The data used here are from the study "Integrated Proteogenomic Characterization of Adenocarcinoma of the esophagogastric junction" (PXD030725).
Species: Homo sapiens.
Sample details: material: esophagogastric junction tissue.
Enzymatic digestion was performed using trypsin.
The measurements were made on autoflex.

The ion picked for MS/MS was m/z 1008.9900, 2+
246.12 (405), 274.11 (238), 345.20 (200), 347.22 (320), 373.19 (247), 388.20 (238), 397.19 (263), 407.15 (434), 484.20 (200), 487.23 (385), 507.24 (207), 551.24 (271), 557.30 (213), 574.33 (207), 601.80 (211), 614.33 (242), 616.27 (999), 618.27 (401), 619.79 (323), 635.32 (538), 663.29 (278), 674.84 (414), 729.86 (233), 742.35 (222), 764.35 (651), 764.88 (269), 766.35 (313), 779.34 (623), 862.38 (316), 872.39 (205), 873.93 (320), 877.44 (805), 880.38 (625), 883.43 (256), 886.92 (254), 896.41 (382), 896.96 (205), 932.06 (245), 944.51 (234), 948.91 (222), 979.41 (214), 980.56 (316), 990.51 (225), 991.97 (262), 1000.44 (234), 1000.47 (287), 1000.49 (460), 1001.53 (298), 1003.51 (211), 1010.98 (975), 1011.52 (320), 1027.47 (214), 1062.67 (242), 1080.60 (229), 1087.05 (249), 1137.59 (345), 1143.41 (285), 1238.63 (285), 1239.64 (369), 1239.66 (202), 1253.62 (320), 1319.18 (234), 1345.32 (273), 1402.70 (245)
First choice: C[Carbamidomethyl]IVNEYTFLLEQC[Carbamidomethyl]TVK, 99%
Formula: C89H141N21O28S2 | Theoretical neutral mass: 2015.9696 Da | Error: -2.1 ppm | Matched intensity: 40% | Bond coverage: 10 of 15 | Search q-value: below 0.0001 | From protein: Sterile alpha motif domain-containing protein 9 (SAMD9, Q5K651) | Position in protein: 1364-1379 | Observed mass: 2015.965 Da
Identified fragments:
a_2 246.12
a_3 345.20
y_3 347.22
b_3 373.19
internal NEY 407.15
b_4 487.23
b_5 616.27
y_5 635.32
y_6 764.35
b_6 779.34
b_7-H2O 862.38
y_7 877.44
b_7 880.38
y_8 990.51
prec-NH3²⁺ 1000.47
y_9 1137.59
y_10 1238.63
y_10 M+1 1239.64
b_10 1253.62